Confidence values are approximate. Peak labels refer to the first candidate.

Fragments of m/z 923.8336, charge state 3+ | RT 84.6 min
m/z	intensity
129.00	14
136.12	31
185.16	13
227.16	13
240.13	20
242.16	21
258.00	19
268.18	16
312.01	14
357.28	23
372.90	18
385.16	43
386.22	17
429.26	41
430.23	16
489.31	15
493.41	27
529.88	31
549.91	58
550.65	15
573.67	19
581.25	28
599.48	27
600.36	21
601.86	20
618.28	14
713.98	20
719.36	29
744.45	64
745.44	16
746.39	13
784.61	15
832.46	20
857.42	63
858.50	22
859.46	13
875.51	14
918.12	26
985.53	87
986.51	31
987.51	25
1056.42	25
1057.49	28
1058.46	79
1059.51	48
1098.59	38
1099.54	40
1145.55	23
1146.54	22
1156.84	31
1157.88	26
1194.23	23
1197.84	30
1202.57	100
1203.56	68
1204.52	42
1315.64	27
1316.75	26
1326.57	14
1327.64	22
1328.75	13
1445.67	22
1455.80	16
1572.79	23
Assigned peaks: 489.31 (y4) | 618.28 (y5 +E) | 719.36 (y6 +T) | 832.46 (y7 +L) | 1058.46 (y9 +PE) | 529.88 (y9^2+) | 1145.55 (y10 +S) | 1202.57 (y11 +G) | 601.86 (y11^2+) | 1315.64 (y12 +L) | 1572.79 (y14 +EQ) | 385.16 (b3 +RID) | 581.25 (b5 +PV) | 744.45 (b6 +Y) | 372.90 (b6^2+) | 857.42 (b7 +I) | 429.26 (b7^2+) | 985.53 (b8 +Q) | 493.41 (b8^2+) | 1098.59 (b9 +I) | 549.91 (b9^2+) | 599.48 (b10^2+ +V) | 1326.57 (b11 +E) | 784.61 (b13^2+ +QL) | 242.16 (a2) | 357.28 (a3) | 129.00 (a1 or y1-18) | 918.12 (parent-18^3+) | 136.12 (Y immonium) | 745.44 (b6 isotope) | 858.50 (b7 isotope) | 986.51 (b8 isotope) | 1059.51 (y9 isotope) | 1203.56 (y11 isotope) | 1316.75 (y12 isotope)
Sequence: RIDPVYIQIVEQLGSPELTEGERK (0.99)
Modified residues: none
Calculated monoisotopic mass: 2768.4709 Da
Intensity explained: 67%
Cleavages seen: 16 of 23
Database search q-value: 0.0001
Protein match: acetyl-CoA carboxylase (LOC108715603, A0A1L8HZX3)
Organism: Xenopus laevis
Precursor neutral mass: 2768.479 Da
Order not shown by the fragments: R1-D3, P4-V5, P16-E17, G21-K24

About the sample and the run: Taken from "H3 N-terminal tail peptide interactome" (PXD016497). Species sampled: Xenopus laevis. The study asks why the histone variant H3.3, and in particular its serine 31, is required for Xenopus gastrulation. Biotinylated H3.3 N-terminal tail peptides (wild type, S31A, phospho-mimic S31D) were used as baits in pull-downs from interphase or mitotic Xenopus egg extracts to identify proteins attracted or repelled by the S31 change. Conditions of this sample: material: egg extract; extract: biotinylated H3.3 N-terminal tail peptide pull-down, streptavidin beads. Proteolysis: trypsin. The fragmentation method was HCD, and the measurements were made on Orbitrap Fusion. Fragments were measured at unit resolution, so match them within 0.5 m/z.